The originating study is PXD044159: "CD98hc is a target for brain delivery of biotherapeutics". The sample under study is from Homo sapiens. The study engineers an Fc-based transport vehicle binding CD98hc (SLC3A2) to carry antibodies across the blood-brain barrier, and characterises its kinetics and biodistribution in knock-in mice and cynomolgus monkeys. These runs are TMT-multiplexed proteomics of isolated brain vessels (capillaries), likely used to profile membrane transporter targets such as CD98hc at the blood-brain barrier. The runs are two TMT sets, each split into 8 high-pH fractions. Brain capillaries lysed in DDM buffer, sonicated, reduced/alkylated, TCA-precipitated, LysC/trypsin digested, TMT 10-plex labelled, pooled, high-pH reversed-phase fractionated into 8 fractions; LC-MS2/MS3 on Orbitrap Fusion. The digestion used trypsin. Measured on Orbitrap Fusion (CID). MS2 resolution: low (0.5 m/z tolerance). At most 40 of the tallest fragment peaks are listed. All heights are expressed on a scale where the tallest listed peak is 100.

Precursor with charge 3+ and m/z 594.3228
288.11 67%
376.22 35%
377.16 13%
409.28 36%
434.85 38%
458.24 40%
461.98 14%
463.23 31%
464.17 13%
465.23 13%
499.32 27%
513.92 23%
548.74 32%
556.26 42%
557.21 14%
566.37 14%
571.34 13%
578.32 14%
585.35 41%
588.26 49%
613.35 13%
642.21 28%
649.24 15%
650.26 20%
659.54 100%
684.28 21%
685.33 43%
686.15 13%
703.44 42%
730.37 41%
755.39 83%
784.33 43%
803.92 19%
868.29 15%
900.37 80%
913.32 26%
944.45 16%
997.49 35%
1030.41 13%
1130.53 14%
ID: (+229.16)-EPWILEVEFPHR
Estimated confidence: 99%
Modified residues: a TMT 6/10/11-plex tag on the N-terminus
Formula: C82[13C]4H126N19[15N]O21
Backbone bonds with an ion: 8 of 11
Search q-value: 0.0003
Organism: Homo sapiens
Explained peaks: 755.39 b4, 588.26 precursor-H2O+++, 685.33 y5, 784.33 y6, 556.26 y4, 409.28 y3, 997.49 b6, 548.74 b7++, 642.21 b3, 499.32 b6++, 913.32 y7, 513.92 y8++, 803.92 b11++, 557.21 y4 iso1, 613.35 b8++, 686.15 y5 iso1